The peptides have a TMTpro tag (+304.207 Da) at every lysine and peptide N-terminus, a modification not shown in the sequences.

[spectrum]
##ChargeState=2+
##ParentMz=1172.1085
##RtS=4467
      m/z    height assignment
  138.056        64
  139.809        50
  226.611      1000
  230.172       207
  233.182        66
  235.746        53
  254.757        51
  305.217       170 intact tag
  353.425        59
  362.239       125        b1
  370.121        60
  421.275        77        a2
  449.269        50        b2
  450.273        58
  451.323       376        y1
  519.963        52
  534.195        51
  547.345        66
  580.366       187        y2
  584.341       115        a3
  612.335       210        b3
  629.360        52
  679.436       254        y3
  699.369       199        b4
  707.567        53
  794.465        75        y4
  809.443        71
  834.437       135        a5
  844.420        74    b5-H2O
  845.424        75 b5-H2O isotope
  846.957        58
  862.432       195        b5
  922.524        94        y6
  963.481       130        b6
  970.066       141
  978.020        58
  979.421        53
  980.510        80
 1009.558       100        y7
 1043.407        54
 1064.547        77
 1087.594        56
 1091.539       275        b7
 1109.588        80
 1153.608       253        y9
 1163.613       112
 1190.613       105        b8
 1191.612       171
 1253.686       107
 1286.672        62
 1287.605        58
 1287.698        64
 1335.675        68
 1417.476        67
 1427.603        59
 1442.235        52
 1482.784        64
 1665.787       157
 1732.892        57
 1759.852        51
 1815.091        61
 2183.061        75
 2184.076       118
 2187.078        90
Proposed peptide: GSYSYTQVGSSGADVEK
Estimated probability: 99%
Elemental formula: C89[13C]14H161N21[15N]4O36
Calculated mass: 2342.1887 Da
Explained intensity: 44%
Bonds covered: 14 of 16
Protein: Spermine oxidase (Smox, Q99K82)
Protein positions: 480-496
Precursor neutral mass: 2342.202 Da

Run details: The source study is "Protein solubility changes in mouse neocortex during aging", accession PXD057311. The analysed material came from Mus musculus. Proteins were digested with trypsin. Fragmentation: HCD; instrument: Orbitrap Exploris 480.